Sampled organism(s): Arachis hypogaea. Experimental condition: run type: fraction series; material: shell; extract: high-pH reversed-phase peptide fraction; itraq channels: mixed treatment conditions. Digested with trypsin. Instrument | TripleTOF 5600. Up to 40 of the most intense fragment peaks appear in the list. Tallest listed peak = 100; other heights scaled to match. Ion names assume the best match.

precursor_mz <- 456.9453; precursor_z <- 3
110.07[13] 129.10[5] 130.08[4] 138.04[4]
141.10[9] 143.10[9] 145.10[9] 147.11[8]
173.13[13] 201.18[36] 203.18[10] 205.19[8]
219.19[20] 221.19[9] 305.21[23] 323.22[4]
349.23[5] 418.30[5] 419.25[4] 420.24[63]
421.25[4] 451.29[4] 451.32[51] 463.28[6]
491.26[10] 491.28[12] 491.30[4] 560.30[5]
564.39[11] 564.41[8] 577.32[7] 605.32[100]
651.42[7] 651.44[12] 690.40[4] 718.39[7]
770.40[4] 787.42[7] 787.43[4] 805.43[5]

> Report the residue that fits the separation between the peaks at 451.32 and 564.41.
The two peaks differ by 113.09; this matches leucine or isoleucine (L/I), residue mass 113.08.

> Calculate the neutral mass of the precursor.
1367.814 Da, where the mass equals 3 times (m/z − 1.00728).

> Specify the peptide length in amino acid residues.
The peptide has 7 residues.

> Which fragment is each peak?
451.32: y1; 564.41: y2; 651.44: y3; 420.24: b1; 491.28: b2; 605.32: b3; 718.39: b4; 805.43: b5; 787.42: b5-H2O; 463.28: a2; 577.32: a3

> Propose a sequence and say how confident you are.
(itraq8)-DANISIK(itraq8) (0.99)

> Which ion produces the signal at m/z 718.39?
It is b4 at m/z 718.39: the first 4 residues (DANI), charge 1+.